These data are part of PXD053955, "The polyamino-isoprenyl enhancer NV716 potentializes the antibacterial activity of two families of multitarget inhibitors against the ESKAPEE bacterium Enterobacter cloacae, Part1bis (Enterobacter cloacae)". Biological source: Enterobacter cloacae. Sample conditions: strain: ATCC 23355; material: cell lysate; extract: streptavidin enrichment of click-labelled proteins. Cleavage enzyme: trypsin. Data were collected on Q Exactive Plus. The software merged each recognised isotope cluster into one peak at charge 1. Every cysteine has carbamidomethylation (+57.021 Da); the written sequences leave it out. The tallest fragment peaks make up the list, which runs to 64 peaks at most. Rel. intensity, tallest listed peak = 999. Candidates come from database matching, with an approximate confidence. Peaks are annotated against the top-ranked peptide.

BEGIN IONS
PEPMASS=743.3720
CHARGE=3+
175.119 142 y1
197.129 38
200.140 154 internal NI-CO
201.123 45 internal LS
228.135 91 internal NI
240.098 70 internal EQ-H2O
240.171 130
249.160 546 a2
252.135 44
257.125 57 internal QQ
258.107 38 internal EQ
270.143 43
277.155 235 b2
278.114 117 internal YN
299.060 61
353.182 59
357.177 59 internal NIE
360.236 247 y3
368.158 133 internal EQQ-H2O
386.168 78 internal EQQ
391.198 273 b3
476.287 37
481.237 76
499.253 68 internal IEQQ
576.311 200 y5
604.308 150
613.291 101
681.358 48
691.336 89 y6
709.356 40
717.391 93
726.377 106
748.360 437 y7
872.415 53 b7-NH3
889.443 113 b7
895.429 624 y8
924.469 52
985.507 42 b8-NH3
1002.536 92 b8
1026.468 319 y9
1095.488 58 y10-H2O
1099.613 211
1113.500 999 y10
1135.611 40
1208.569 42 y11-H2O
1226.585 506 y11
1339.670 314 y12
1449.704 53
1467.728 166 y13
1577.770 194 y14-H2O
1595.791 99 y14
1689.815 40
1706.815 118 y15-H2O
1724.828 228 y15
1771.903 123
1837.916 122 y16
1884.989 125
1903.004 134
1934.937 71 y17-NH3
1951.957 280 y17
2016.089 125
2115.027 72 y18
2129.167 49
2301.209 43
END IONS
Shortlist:
#1 LYNIEQQLLSMFGDTDGKR 99%
Elemental formula: C97H154N26O32S; Calculated mass: 2227.0943 Da; Mass error: -0.1 ppm; Share of listed intensity explained: 79%; Backbone bonds with an ion: 16 of 18; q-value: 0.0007; Measured neutral mass: 2227.094 Da; Order taken from the database: T15-D16, G17-K18